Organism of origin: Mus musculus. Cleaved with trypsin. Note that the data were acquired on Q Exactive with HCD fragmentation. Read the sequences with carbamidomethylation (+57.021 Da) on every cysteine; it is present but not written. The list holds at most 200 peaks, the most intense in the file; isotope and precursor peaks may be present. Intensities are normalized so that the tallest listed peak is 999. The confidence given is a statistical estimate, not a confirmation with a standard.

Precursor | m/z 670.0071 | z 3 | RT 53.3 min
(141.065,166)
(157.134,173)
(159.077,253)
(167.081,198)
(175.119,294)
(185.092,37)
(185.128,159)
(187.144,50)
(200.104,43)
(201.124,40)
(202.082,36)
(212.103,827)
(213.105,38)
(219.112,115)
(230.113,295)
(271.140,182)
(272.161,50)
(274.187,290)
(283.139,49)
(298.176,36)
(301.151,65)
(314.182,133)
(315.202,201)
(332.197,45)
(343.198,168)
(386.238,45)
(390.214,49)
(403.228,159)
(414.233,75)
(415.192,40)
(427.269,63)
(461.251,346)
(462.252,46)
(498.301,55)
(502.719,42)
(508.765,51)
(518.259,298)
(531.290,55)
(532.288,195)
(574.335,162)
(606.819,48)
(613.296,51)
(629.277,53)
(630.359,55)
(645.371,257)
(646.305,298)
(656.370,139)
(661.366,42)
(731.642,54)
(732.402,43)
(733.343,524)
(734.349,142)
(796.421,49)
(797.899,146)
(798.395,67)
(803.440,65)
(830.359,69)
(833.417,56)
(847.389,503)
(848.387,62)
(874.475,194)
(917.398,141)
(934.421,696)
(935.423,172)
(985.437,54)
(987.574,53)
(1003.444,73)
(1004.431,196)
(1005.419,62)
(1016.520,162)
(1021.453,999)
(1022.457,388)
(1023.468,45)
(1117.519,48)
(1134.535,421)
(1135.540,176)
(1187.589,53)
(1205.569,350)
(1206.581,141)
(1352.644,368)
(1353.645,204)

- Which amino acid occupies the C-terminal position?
  Arginine, written R.

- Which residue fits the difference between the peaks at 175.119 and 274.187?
  Measured gap 99.068 versus residue mass 99.068: a match to valine (V).

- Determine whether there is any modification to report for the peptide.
  Yes. Mods: a diglycine remnant of ubiquitin on K6.

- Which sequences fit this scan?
  1) ASALAK(gg)FALSSNSQDEVR	99%

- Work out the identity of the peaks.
  175.119 -> y1+; 274.187 -> y2+; 403.228 -> y3+; 518.259 -> y4+; 733.343 -> y6+; 847.389 -> y7+; 934.421 -> y8+; 1021.453 -> y9+; 1134.535 -> y10+; 1205.569 -> y11+; 1352.644 -> y12+; 797.899 -> y13++; 833.417 -> y14++; 159.077 -> b2+; 230.113 -> b3+; 343.198 -> b4+; 414.233 -> b5+; 656.370 -> b6+; 803.440 -> b7+; 874.475 -> b8+; 987.574 -> b9+; 830.359 -> y7-NH3+; 415.192 -> y7-H2O++; 917.398 -> y8-NH3+; 1003.444 -> y9-H2O+; 1004.431 -> y9-NH3+; 502.719 -> y9-NH3++; 1117.519 -> y10-NH3+; 141.065 -> b2-H2O+; 212.103 -> b3-H2O+; 315.202 -> a4+; 386.238 -> a5+; 157.134 -> int(AL-CO); 185.128 -> int(AL); 201.124 -> int(LS); 202.082 -> int(SN); 219.112 -> int(FA); 272.161 -> int(SAL); 314.182 -> int(AK(gg)); 332.197 -> int(FAL); 390.214 -> int(K(gg)F); 427.269 -> int(LAK(gg)); 461.251 -> int(AK(gg)F); 498.301 -> int(ALAK(gg)); 532.288 -> int(AK(gg)FA); 574.335 -> int(LAK(gg)F); 213.105 -> b3-H2O+ M+1; 462.252 -> int(AK(gg)F) M+1; 734.349 -> y6+ M+1; 798.395 -> y13++ M+1; 848.387 -> y7+ M+1; 935.423 -> y8+ M+1; 1022.457 -> y9+ M+1; 1023.468 -> y9+ M+2; 1135.540 -> y10+ M+1; 1206.581 -> y11+ M+1; 1353.645 -> y12+ M+1

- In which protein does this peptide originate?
  3-hydroxy-3-methylglutaryl-coenzyme A reductase (Hmgcr, Q01237), residues 137 to 154.

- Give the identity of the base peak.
  Peak at m/z 1021.453, assigned y9+: the last 9 residues (SSNSQDEVR), charge 1+.

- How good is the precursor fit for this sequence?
  The deviation from the calculated m/z of 670.0080 is -1.3 ppm.